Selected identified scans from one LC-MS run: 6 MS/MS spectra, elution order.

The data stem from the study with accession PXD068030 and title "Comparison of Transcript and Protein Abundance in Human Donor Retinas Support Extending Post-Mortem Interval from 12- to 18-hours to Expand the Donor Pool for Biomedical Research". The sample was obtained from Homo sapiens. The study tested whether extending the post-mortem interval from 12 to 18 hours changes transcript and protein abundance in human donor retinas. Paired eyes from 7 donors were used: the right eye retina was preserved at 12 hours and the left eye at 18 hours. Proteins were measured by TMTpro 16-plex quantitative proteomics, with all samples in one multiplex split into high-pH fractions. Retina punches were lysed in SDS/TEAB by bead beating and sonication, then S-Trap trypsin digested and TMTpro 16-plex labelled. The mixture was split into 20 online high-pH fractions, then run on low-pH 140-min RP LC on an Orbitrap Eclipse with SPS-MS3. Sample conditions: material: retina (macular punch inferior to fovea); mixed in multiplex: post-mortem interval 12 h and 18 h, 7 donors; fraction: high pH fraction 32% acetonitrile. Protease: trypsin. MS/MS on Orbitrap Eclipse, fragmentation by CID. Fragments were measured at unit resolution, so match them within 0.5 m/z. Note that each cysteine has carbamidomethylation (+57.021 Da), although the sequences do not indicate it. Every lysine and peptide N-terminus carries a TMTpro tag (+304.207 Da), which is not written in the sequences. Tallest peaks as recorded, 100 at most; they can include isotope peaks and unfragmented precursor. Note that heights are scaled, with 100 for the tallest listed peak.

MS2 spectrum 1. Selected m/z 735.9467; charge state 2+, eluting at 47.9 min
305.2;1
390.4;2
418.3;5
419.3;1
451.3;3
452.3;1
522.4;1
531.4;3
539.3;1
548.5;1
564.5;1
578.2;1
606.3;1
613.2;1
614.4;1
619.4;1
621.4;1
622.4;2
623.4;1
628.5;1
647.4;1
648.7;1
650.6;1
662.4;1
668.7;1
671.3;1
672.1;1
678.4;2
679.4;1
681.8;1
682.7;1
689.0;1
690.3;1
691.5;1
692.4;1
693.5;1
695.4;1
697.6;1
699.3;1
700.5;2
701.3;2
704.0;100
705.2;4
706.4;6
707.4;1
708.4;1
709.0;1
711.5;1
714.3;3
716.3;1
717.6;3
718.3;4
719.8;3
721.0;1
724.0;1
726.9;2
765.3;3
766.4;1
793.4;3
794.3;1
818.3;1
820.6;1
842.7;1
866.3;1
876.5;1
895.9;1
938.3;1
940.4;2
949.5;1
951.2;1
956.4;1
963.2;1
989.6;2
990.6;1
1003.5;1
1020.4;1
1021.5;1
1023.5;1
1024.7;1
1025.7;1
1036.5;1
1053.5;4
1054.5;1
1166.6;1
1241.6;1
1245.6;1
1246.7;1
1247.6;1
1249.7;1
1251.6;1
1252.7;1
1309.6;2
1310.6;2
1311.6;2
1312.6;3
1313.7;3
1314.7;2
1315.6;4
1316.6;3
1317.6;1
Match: ILM[Oxidation]SPSAK - 0.90
Modified residues: oxidation on M3; Chemical formula: C53[13C]14H117N11[15N]4O18S; Monoisotopic mass: 1469.8773 Da; Precursor mass error: +1.1 ppm; Matched intensity: 17%; Species: Homo sapiens
Fragment ions:
451.3: y1
706.4: y4
793.4: y5
940.4: y6
1053.5: y7
418.3: b1
531.4: b2
678.4: b3
765.3: b4
726.9: parent-H2O^2
419.3: b1 M+1
452.3: y1 M+1
679.4: b3 M+1
707.4: y4 M+1
766.4: b4 M+1
794.3: y5 M+1
1054.5: y7 M+1

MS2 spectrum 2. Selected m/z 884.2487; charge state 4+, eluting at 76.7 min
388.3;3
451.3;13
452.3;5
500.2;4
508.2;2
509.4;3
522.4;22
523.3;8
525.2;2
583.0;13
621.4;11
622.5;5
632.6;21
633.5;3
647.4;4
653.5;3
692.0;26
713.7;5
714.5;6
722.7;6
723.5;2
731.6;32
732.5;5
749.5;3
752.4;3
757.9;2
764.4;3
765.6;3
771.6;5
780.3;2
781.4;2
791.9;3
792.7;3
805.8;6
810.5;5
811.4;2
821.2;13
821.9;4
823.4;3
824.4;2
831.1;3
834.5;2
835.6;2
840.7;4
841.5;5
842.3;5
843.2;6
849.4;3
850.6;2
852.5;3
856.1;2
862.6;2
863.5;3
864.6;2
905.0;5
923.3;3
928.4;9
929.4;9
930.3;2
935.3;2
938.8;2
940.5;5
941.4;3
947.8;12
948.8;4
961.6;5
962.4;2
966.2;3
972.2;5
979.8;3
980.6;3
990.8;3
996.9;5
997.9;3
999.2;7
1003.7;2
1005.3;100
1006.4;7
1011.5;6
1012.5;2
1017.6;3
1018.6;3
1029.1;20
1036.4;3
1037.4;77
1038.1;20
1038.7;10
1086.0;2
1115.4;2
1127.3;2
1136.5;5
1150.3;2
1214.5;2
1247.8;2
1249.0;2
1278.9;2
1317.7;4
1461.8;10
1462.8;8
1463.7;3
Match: ATGSPVSIFVYDVKPGAEEQTQVAK - 0.99
Modified residues: only the fixed ones; Chemical formula: C141[13C]21H260N32[15N]6O48; Monoisotopic mass: 3532.9599 Da; Precursor mass error: +1.6 ppm; Matched intensity: 36%; Species: Homo sapiens
Fragment ions:
451.3: y1
522.4: y2
749.5: y4
1461.8: y11
947.8: y12^2
1017.6: b8
583.0: b9^2
632.6: b10^2
821.2: b13^2
1037.4: b14^2
961.6: y6-NH3
621.4: y3 or b4
731.6: y11^2 or y4-H2O
452.3: y1 M+1
523.3: y2 M+1
1462.8: y11 M+1

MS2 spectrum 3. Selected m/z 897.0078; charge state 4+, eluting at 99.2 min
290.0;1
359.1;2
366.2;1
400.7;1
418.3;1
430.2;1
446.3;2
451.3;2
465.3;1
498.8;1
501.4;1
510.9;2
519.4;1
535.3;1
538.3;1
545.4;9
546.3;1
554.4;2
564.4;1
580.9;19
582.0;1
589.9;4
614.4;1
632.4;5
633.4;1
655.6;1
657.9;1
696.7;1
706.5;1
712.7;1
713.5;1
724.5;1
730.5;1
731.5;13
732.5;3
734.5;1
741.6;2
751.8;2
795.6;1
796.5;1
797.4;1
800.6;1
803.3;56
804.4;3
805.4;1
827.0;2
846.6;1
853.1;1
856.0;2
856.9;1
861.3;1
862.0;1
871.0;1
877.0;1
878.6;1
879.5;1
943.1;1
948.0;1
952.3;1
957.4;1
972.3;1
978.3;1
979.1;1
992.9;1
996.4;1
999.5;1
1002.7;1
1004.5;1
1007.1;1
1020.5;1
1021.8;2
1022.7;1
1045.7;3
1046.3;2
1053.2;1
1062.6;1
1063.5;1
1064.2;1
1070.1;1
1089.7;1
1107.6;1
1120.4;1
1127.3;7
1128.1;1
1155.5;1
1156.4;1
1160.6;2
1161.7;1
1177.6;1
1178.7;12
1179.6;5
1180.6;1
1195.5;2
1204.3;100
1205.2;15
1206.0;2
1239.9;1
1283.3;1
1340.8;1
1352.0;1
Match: LTLVCESAPGPITMDLTGDLEALKK - 0.90
Modified residues: only the fixed ones; Chemical formula: C140[13C]21H273N31[15N]6O48S2; Monoisotopic mass: 3584.0027 Da; Precursor mass error: -0.2 ppm; Matched intensity: 69%; Species: Homo sapiens
Fragment ions:
451.3: y1
741.6: y8^2
1127.3: y15^2
1204.3: y17^2
803.3: y17^3
827.0: y18^3
632.4: b3
731.5: b4
510.9: b6^2
1178.7: b8
545.4: b7-H2O^2
580.9: b8-H2O^2
633.4: b3 M+1
732.5: b4 M+1
1179.6: b8 M+1

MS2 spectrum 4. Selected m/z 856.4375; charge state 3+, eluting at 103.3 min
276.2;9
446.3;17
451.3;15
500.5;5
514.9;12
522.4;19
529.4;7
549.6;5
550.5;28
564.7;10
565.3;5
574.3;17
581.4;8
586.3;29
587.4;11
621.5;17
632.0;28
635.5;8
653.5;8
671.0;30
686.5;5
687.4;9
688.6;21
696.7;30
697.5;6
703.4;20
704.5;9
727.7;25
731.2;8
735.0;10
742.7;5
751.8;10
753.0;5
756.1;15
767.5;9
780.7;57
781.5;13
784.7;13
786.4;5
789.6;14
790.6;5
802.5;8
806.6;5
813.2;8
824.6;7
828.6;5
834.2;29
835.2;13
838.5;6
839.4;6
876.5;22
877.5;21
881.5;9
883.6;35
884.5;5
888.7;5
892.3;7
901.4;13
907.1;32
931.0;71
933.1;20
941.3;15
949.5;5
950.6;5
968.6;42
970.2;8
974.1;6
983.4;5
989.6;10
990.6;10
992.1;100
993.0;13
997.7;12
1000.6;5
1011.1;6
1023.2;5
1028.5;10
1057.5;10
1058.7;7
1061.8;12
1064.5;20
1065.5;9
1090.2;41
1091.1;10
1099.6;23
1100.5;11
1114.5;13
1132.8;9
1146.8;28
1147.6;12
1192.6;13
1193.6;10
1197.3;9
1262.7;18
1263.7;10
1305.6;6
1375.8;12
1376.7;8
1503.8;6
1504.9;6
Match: YIWGGFAYLQDM[Oxidation]VEQGITR - 0.99
Modified residues: oxidation on M12; Chemical formula: C112[13C]7H176N26[15N]2O33S; Monoisotopic mass: 2566.2851 Da; Precursor mass error: +2.2 ppm; Matched intensity: 33%; Species: Homo sapiens
Fragment ions:
276.2: y2
446.3: y4
574.3: y5
703.4: y6
802.5: y7
949.5: y8
1064.5: y9
1192.6: y10
1305.6: y11
653.5: y11^2
735.0: y12^2
581.4: b2
767.5: b3
824.6: b4
881.5: b5
1028.5: b6
1099.6: b7
1262.7: b8
1375.8: b9
688.6: b9^2
1503.8: b10
883.6: b12^2
933.1: b13^2
997.7: b14^2
1061.8: b15^2
1090.2: b16^2
1146.8: b17^2
1197.3: b18^2
1000.6: a6
704.5: y6 M+1
1065.5: y9 M+1
1100.5: b7 M+1
1193.6: y10 M+1
1263.7: b8 M+1
1376.7: b9 M+1
1504.9: b10 M+1

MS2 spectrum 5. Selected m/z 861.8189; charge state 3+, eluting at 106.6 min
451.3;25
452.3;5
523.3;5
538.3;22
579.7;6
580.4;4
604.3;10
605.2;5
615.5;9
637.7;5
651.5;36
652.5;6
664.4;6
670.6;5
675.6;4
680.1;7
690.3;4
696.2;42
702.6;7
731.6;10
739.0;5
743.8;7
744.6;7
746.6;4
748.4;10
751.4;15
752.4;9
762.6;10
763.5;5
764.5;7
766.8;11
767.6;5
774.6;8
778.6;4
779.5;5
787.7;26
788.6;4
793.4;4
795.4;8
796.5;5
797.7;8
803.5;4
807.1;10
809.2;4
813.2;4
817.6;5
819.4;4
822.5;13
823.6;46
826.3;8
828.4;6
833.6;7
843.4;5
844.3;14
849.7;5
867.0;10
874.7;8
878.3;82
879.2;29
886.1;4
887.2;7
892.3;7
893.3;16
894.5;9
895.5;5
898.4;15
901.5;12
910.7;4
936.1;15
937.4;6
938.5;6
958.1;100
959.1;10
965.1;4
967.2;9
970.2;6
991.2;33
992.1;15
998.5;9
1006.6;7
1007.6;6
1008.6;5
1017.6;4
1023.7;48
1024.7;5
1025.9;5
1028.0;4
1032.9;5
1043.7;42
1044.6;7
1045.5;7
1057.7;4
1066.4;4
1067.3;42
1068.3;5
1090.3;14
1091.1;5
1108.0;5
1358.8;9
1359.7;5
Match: GIYSSSVYLEEISSIISK - 0.90
Modified residues: only the fixed ones; Chemical formula: C105[13C]14H193N21[15N]4O37; Monoisotopic mass: 2582.4340 Da; Precursor mass error: +0.3 ppm; Matched intensity: 33%; Species: Homo sapiens
Fragment ions:
451.3: y1
538.3: y2
651.5: y3
764.5: y4
998.5: b7
766.8: b11^2
823.6: b12^2
867.0: b13^2
967.2: b15^2
1023.7: b16^2
1067.3: b17^2
833.6: y5-H2O
901.5: b14-H2O^2
958.1: b15-H2O^2
452.3: y1 M+1
652.5: y3 M+1

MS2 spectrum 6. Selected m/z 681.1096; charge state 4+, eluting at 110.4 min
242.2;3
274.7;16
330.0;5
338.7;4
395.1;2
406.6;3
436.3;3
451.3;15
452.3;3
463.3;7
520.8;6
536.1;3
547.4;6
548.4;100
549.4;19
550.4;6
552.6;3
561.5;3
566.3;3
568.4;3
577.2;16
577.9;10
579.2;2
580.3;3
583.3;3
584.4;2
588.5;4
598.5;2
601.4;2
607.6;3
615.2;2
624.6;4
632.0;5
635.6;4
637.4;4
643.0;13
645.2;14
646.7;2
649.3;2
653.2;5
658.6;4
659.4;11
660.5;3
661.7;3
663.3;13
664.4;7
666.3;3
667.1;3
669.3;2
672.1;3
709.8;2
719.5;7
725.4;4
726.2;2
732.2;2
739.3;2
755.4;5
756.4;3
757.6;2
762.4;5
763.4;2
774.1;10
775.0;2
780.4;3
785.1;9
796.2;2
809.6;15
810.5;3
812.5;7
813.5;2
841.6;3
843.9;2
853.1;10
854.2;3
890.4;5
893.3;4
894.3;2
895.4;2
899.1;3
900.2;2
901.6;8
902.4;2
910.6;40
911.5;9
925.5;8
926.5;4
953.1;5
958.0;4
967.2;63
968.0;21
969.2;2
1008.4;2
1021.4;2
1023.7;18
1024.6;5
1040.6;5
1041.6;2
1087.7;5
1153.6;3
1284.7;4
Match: MFTAGIDLMDM[Oxidation]ASDILQPK - 0.98
Modified residues: oxidation on M11; Chemical formula: C107[13C]14H199N23[15N]4O36S3; Monoisotopic mass: 2720.4084 Da; Precursor mass error: +0.3 ppm; Matched intensity: 56%; Species: Homo sapiens
Fragment ions:
451.3: y1
548.4: y2
274.7: y2^2
785.1: y11^2
436.3: b1
583.3: b2
755.4: b4
812.5: b5
925.5: b6
1040.6: b7
1153.6: b8
1284.7: b9
643.0: b9^2
774.1: b11^2
809.6: b12^2
853.1: b13^2
910.6: b14^2
967.2: b15^2
1023.7: b16^2
659.4: y3-NH3
452.3: y1 M+1
549.4: y2 M+1
660.5: y3-NH3 M+1
756.4: b4 M+1
813.5: b5 M+1
926.5: b6 M+1
1041.6: b7 M+1